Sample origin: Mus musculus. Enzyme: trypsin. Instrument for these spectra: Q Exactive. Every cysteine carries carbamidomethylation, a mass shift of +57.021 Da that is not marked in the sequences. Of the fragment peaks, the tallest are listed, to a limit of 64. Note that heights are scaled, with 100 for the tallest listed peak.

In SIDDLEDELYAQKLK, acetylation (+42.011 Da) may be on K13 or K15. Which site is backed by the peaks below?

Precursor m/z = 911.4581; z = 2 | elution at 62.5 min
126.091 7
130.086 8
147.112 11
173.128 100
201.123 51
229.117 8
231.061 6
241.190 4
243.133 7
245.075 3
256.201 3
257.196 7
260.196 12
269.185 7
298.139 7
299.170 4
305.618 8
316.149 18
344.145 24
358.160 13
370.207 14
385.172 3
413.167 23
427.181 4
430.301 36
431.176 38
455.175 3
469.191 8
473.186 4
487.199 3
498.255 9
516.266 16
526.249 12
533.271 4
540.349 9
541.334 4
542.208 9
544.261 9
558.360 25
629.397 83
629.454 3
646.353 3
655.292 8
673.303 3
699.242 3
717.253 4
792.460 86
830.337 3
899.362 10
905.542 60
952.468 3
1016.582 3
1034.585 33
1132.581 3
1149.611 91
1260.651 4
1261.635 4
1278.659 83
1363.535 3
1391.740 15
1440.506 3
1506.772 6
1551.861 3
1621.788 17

The modification is assigned to K13: SIDDLEDELYAQK[Acetyl]LK. The ions y1 at 147.112 and y2 at 260.196 fit K13 and not K15.

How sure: near certain
Ions assigned: y1 at 147.112; y2 at 260.196; y3 at 430.301; y4 at 558.360; y5 at 629.397; y6 at 792.460; y7 at 905.542; y8 at 1034.585; y9 at 1149.611; y10 at 1278.659; y11 at 1391.740; y12 at 1506.772; y13 at 1621.788; b2 at 201.123; b3 at 316.149; b4 at 431.176; b5 at 544.261; b6 at 673.303; y1-NH3 at 130.086; y4-H2O at 540.349; y4-NH3 at 541.334; y8-H2O at 1016.582; y9-NH3 at 1132.581; y10-H2O at 1260.651; y10-NH3 at 1261.635; b3-H2O at 298.139; b4-H2O at 413.167; b5-H2O at 526.249; b6-H2O at 655.292; b8-H2O at 899.362; a2 at 173.128; a5 at 516.266; internal ID at 229.117; internal DD at 231.061; internal LE at 243.133; internal ED at 245.075; internal QK[Acetyl] at 299.170; internal IDD at 344.145; internal DLE at 358.160; internal AQK[Acetyl] at 370.207; internal DDLE at 473.186; internal LEDE at 487.199; internal YAQK[Acetyl] at 533.271; immonium K(ac)-NH3 at 126.091